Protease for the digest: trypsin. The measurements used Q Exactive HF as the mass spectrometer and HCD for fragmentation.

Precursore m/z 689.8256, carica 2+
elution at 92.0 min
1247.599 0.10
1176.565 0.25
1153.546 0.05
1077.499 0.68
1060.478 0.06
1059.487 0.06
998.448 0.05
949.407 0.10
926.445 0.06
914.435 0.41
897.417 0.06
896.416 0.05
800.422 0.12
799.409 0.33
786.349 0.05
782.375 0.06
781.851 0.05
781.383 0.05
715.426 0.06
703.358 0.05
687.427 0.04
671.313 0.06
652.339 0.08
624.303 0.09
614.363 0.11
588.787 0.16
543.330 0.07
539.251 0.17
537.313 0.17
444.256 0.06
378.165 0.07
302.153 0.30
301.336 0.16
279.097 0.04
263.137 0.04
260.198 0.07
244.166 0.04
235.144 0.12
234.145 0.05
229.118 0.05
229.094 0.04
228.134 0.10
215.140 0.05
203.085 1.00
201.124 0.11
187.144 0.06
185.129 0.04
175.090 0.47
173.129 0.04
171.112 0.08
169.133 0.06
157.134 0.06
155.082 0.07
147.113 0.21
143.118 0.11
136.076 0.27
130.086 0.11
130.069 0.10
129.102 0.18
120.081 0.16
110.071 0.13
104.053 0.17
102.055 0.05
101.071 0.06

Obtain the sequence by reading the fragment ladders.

The precursor at m/z 689.8256 with charge 2+ has a neutral mass of 1377.637 Da.

y series from the C-terminal end, starting value H2O + H+ (19.018):
y1 147.113: +128.095 = K
y2 234.145: +87.032 = S
y4 537.313: +303.168 = possibly F + R
y5 652.339: +115.026 = D
y6 799.409: +147.070 = F
y7 914.435: +115.026 = D
y8 1077.499: +163.064 = Y
y9 1176.565: +99.066 = V
y10 1247.599: +71.034 = A
From the final y ion to the full peptide (MH+): 131.04 = M

b series | from N-terminus | start H+ (1.007):
b2 203.085: +202.078 = possibly A + M, or C + V, or D + S, or T + T
b3 302.153: +99.068 = V
b(n) 998.448: +696.295 = a stretch that the mass alone does not identify
End of the b ladder to MH+ - H2O: 362.19 = a stretch that the mass alone does not identify

Given the precursor mass, the b ion at 998.448 and the y ion at 537.313 break bonds that are 156.11 apart: R
Given the precursor mass, the b ion at 998.448 and the y ion at 234.145 break bonds that are 147.06 apart: F

Record: peptide MAVYDFDRFSK, matched; mass 1377.639 Da, calculated.

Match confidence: 99%
Marked peaks: [(203.085, "b2"), (1077.499, "y8"), (175.090, "a2"), (914.435, "y7"), (799.409, "y6"), (302.153, "b3"), (136.076, "imm. Y"), (1176.565, "y9"), (147.113, "y1"), (129.102, "y1-H2O"), (537.313, "y4"), (104.053, "imm. M"), (539.251, "y8^2"), (588.787, "y9^2"), (120.081, "imm. F"), (235.144, "int. VY-CO"), (143.118, "int. AV-CO"), (130.086, "y1-NH3"), (1247.599, "y10"), (624.303, "y10^2"), (652.339, "y5"), (171.112, "int. AV"), (378.165, "int. VYD"), (1059.487, "y8-H2O"), (1060.478, "y8-NH3"), (782.375, "y6-NH3"), (897.417, "y7-NH3"), (234.145, "y2"), (998.448, "b8"), (896.416, "y7-H2O"), (279.097, "int. YD"), (263.137, "int. VY")]